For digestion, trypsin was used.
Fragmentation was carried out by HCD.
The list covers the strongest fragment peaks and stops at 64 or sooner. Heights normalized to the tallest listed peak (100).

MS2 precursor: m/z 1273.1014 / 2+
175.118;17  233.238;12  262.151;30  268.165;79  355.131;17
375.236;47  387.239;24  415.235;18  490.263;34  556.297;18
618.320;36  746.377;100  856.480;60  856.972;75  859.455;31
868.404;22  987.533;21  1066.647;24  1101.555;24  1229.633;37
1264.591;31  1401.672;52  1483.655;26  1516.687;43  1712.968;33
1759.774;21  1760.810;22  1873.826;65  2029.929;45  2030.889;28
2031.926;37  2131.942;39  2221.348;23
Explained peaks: 175.118: y1+ +R, 262.151: y2+ +S, 375.236: y3+ +I, 490.263: y4+ +D, 618.320: y5+ +Q, 746.377: y6+ +Q, 859.455: y7+ +I, 987.533: y8+ +Q, 1101.555: y9+ +N, 1229.633: y10+ +Q, 1401.672: y12+ +GD, 1516.687: y13+ +D, 1759.774: y15+ +NE, 1873.826: y16+ +N, 2029.929: y18+ +GV, 268.165: b3+ +PAV, 415.235: b4+ +F, 387.239: a4+, 1264.591: p-NH3++
Best hit: PAVFTGVNNEDGDQNQIQQDISR 99%
Modifications: none
Error: +1.6 ppm
Share of listed intensity explained: 63%
Bonds covered: 17 of 22
Stretches of unproven order: P1-V3, G6-V7, N9-E10, G12-D13